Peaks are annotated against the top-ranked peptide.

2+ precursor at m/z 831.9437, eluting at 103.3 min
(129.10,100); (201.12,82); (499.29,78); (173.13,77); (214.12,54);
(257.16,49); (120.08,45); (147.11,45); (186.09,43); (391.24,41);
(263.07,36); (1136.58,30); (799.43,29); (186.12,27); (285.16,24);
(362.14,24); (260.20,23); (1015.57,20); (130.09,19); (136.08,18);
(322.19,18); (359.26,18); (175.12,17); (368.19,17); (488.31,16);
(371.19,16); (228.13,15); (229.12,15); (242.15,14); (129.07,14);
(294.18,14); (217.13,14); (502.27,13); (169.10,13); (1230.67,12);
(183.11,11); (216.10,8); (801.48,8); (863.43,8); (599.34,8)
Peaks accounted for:
147.11 y1
294.18 y2
391.24 y3
863.43 y7
1136.58 y10
201.12 b2
129.10 y1-H2O
130.09 y1-NH3
502.27 y4-NH3
183.11 b2-H2O
173.13 a2
120.08 imm F
Potential peptides: {"TVVNISSVC(cam)ALQPFK": 0.90}
Chemical formula: C74H123N19O22S
Mass error: -4.9 ppm
Intensity explained: 43%
Species: Felis catus
Neutral mass: 1661.873 Da
Order not fixed by the main ion series: T1-V2, V3-I5, S6-V8, C9-Q12

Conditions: The sample was taken from Felis catus. Sample conditions: material: brain tissue; health: healthy. Proteolysis was carried out with trypsin. Acquisition: HCD on Q Exactive HF.